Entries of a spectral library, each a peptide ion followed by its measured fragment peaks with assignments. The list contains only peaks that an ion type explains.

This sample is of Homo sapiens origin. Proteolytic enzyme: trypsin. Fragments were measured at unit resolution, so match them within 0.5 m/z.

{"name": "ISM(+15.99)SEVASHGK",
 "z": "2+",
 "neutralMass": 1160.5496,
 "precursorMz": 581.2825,
 "mz": [201.16, 410.30, 417.34, 428.29, 481.51, 499.33, 515.83, 524.75, 572.44, 598.35, 599.50, 727.40, 734.38, 796.54, 814.37, 815.52, 821.53, 940.55, 943.39, 1015.43, 1048.37],
 "intensity": [5.61, 10.37, 5.55, 17.26, 100.00, 29.18, 31.73, 68.37, 98.86, 39.89, 10.91, 10.45, 6.90, 9.35, 68.47, 10.28, 7.42, 8.80, 4.61, 4.38, 6.08],
 "label": ["b2", "y4-H2O", "b4-H2O", "y4", "y9^2", "y5", "y10-H2O^2", "y10^2", "parent-H2O^2", "y6", "y6 iso1", "y7", "b7", "y8-H2O", "y8", "y8 iso1", "b8", "b9-H2O", "y9-H2O", "b10", "y10"]}
ID confidence: 0.99